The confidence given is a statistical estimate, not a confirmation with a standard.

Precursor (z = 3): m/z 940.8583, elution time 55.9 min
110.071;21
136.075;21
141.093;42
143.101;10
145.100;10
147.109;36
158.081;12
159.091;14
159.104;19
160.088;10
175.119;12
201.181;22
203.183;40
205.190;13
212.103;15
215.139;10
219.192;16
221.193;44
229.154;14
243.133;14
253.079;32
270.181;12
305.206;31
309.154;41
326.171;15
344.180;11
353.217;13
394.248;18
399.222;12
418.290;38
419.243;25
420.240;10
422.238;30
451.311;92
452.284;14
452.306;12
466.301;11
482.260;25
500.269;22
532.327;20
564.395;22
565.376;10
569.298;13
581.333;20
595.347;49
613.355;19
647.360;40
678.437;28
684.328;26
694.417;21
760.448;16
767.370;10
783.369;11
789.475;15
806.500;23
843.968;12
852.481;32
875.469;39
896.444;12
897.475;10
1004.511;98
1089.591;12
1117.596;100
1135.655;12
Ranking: {"[+304.2054]-NIDLDELPPNLFDTLQNIK[+304.2054]": "almost certain, 99%"}
PTMs: an iTRAQ 8-plex tag on the N-terminus and an iTRAQ 8-plex tag on K19
Theoretical neutral mass: 2819.5530 Da
Error: +0.0 ppm
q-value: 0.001
Source protein: Oplophorus-luciferin 2-monooxygenase non-catalytic subunit (C7M84_006288, A0A3R7P4H1)
Location: 220-238
Protein's organism: Penaeus vannamei
Residues the ladder does not order: P8-F12, D13-L15
Marked peaks:
ion	m/z
int. PPN	309.154
b(1)+	419.243
int. LPPN	422.238
y(1)+	451.311
b(2)+	532.327
y(2)+	564.395
b(3)+	647.360
y(3)+	678.437
int. PPNLFD	684.328
b(4)+	760.448
y(4)-NH3+	789.475
y(4)+	806.500
y(12)-NH3++	843.968
y(12)++	852.481
b(5)+	875.469
b(6)+	1004.511
b(7)+	1117.596
y(7)+	1135.655

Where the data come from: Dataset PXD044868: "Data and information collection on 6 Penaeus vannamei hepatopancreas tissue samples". The biological material was derived from Penaeus vannamei. Proteolytic enzyme: trypsin. The peptides were measured on Q Exactive HF.